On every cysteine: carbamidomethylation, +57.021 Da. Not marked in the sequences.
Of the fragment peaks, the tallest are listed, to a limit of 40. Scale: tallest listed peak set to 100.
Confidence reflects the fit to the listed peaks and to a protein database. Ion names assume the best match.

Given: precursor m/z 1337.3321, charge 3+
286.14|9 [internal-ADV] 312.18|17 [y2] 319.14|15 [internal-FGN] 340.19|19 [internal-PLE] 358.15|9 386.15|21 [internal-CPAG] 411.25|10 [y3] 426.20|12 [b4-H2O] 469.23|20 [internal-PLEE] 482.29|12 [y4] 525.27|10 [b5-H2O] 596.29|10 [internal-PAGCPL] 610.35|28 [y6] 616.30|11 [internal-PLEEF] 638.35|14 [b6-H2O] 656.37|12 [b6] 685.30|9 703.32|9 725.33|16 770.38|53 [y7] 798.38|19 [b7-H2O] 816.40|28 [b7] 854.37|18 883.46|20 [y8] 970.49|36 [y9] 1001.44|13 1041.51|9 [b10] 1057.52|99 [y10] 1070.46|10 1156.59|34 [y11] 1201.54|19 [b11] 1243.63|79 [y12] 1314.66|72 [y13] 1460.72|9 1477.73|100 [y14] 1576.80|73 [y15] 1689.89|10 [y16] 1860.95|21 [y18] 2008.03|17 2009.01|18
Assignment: EKADVLCPAGCPLEEFSVFGNIVYASVSSICGAAVHR
How sure: very likely
PTMs: only the fixed ones
Molecular formula: C175H273N47O55S3
Theoretical neutral mass: 4008.9172 Da
Explained intensity: 87%
Bonds covered: 19 of 36
Source protein: Cochlin (COCH, P84552)
Species: Cavia porcellus
Stretches of unproven order: E1-L6, P8-G10, P12-F19, G20-N21, G32-A33, H36-R37

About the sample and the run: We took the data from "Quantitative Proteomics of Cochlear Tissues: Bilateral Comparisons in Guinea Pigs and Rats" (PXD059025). Species in the dataset: Rattus norvegicus and Cavia porcellus. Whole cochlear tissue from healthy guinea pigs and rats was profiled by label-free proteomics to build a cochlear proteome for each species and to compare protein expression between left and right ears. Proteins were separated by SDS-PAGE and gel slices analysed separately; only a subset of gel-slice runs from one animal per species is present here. Protease: trypsin. Mass spectrometer Q Exactive, fragmentation HCD.